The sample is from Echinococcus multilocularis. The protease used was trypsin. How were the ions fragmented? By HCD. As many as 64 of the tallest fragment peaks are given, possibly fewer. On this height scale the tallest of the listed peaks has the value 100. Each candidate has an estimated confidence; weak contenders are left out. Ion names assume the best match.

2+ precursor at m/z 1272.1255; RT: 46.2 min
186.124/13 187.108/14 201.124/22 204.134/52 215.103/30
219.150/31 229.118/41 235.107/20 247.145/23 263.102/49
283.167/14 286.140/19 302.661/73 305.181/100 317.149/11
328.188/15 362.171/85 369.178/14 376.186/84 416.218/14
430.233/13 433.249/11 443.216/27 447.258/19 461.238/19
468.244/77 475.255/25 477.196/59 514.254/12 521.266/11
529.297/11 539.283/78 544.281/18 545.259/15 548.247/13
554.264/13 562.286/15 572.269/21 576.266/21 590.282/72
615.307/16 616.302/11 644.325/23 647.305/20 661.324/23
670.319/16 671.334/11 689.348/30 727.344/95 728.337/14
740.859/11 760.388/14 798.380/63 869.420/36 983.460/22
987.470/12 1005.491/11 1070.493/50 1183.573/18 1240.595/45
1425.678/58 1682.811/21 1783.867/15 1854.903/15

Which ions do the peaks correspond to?
204.134 y2+
305.181 y3+
468.244 y4+
539.283 y5+
670.319 y6+
727.344 y7+
798.380 y8+
869.420 y9+
983.460 y10+
1070.493 y11+
1183.573 y12+
1240.595 y13+
1425.678 y15+
1682.811 y18+
1783.867 y19+
1854.903 y20+
229.118 b2+
376.186 b3+
475.255 b4+
590.282 b5+
689.348 b6+
760.388 b7+
1005.491 b10+
186.124 y2-H2O+
187.108 y2-NH3+
521.266 y5-H2O+
572.269 b5-H2O+
671.334 b6-H2O+
987.470 b10-H2O+
201.124 a2+
447.258 a4+
562.286 a5+
215.103 int VD
219.150 int FV-CO
235.107 int AY
247.145 int FV
263.102 int DF
286.140 int DVA
362.171 int DFV
461.238 int FVDV
477.196 int DFVD

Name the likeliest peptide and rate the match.
LDFVDVATGSLGQGLSNAAGMAYTGK, almost certain

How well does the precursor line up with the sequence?
Theoretical m/z = 1272.1260, thus error = -0.4 ppm.

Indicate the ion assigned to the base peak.
The ion at m/z 305.181 is y3+, corresponding to the last 3 residues (TGK), charge 1+.

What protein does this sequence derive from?
transketolase (tkt, Q8I7C2), residues 108 to 133; it is shared, with other genes numbering 1.

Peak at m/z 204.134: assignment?
m/z 204.134 corresponds to y2+, i.e. the last 2 residues (GK), charge 1+.